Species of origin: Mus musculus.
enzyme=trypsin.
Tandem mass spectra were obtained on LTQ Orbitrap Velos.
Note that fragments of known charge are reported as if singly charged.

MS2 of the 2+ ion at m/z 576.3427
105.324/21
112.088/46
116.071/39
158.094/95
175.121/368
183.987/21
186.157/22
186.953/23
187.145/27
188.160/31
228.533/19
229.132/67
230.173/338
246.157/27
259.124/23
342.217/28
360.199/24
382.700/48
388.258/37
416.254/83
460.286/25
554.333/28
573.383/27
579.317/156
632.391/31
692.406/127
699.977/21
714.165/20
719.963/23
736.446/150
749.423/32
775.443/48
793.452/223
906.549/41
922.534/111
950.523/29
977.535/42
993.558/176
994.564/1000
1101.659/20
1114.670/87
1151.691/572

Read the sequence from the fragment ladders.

The neutral mass of the precursor (m/z 576.3427, 2+) is 1150.671 Da.

y series, C-terminal end first, starting from the mass of water plus a proton (19.018):
y1 175.121: +156.103 = R
y2 246.157: +71.036 = A
y4 460.286: +214.129 = a mass that would fit L/I + T
y5 573.383: +113.097 = L/I
y6 736.446: +163.063 = Y
From the last y ion to the intact peptide (MH+): 415.23 = W with the terminal +229.16

b ladder from the N-terminus, baseline proton = 1.007:
b1 416.254: +415.247 = W with the terminal +229.16
b2 579.317: +163.063 = Y
b3 692.406: +113.089 = L/I
b4 793.452: +101.046 = T
b5 906.549: +113.097 = L/I
MH+ - H2O - last b ion: 227.12 = a mass that would fit A + R, or L/I + N, or Q + V

Peptide match (+229.16)-WYLTLAR; calc. mass 1150.670 Da. The ladders do not distinguish L from I.

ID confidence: 99%
Annotation:
Imm-R-NH3 112.088
y1-NH3 158.094
y1 175.121
y2-NH3 229.132
cleaved tag 230.173
y2 246.157
y3-NH3 342.217
a1 388.258
b1 416.254
y4 460.286
y5 573.383
b2 579.317
b3 692.406
y6 736.446
b4-H2O 775.443
b4 793.452
b5 906.549
p 1151.691